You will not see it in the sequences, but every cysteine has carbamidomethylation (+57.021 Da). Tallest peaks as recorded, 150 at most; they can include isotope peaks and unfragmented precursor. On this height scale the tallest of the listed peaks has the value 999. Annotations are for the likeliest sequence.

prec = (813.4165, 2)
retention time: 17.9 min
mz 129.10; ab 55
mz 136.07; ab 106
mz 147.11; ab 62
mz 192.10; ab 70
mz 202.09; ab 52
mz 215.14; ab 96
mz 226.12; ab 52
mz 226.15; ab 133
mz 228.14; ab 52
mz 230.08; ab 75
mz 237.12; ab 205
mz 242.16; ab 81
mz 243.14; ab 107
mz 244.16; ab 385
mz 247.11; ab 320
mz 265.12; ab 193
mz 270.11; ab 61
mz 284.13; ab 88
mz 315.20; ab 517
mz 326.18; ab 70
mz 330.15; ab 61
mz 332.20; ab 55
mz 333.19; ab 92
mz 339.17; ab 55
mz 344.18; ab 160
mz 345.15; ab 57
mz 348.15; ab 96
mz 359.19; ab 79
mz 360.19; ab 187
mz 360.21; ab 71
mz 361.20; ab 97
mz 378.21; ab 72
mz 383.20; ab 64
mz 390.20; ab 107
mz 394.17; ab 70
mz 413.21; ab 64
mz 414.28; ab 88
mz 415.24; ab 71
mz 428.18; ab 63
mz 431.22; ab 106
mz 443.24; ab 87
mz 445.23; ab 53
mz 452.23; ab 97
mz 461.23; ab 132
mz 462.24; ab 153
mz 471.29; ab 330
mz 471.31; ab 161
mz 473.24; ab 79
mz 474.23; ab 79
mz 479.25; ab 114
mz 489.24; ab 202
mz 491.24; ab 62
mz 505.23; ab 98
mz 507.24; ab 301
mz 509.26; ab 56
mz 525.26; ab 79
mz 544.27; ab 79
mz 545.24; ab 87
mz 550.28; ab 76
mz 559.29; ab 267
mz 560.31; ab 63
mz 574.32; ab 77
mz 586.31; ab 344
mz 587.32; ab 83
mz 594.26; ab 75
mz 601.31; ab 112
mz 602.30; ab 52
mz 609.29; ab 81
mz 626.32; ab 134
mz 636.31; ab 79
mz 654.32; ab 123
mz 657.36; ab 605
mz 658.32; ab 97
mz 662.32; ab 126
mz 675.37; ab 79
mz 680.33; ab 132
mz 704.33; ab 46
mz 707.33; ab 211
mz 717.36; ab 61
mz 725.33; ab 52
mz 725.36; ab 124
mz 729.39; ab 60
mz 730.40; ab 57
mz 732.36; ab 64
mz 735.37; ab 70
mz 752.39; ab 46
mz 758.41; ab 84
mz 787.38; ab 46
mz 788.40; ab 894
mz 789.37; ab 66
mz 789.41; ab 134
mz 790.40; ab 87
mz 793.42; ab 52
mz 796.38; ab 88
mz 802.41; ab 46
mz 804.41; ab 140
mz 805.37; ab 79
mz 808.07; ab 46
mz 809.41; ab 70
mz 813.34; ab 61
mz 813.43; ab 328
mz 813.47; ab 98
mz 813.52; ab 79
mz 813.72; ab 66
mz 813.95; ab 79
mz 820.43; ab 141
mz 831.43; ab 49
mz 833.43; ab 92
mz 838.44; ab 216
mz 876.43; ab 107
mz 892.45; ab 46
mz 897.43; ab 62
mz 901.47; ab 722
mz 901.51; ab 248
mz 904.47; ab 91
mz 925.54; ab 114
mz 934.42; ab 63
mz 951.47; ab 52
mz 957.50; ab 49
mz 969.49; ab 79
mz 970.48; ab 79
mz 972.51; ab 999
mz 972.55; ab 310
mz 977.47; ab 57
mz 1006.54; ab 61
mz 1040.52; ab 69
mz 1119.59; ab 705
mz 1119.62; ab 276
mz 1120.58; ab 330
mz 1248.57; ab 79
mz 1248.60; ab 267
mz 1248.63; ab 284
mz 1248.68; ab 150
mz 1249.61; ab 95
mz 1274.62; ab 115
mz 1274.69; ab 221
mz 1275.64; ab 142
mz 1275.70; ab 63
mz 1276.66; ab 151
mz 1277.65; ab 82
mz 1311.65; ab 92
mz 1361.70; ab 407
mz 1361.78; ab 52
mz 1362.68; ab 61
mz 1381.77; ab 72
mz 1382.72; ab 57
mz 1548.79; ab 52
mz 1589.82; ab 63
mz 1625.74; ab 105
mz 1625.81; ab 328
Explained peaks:
  147.11 y1
  244.16 y2
  315.20 y3
  414.28 y4
  471.29 y5
  586.31 y6
  657.36 y7
  788.40 y8
  901.47 y9
  972.51 y10
  1119.59 y11
  1248.63 y12
  1361.70 y13
  265.12 b2
  378.21 b3
  507.24 b4
  654.32 b5
  725.36 b6
  838.44 b7
  1040.52 b9
  1311.65 b12
  226.15 y2-H2O
  247.11 b2-H2O
  360.19 b3-H2O
  489.24 b4-H2O
  636.31 b5-H2O
  707.33 b6-H2O
  820.43 b7-H2O
  951.47 b8-H2O
  237.12 a2
  479.25 a4
  626.32 a5
  804.41 precursor-H2O²⁺
  215.14 internal TL
  228.14 internal GVA
  332.20 internal FAL
  344.18 internal TLE
  348.15 internal EFA
  136.07 imm. Y
  587.32 y6 isotope
Peptide: YTLEFALMADGVAPK
Confidence: firm, 99%
Chemical formula: C75H116N16O22S | Precursor neutral mass: 1624.818 Da | Residues the ladder does not order: Y1-T2

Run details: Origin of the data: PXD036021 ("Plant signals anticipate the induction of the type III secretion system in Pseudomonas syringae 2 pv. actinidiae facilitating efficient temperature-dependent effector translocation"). The analysed material came from Pseudomonas syringae. Sample conditions: material: culture supernatant (secretome); medium: hrp-inducing minimal medium (HIM). The proteins were cleaved with trypsin. The mass spectrometer used for acquisition was TripleTOF 5600.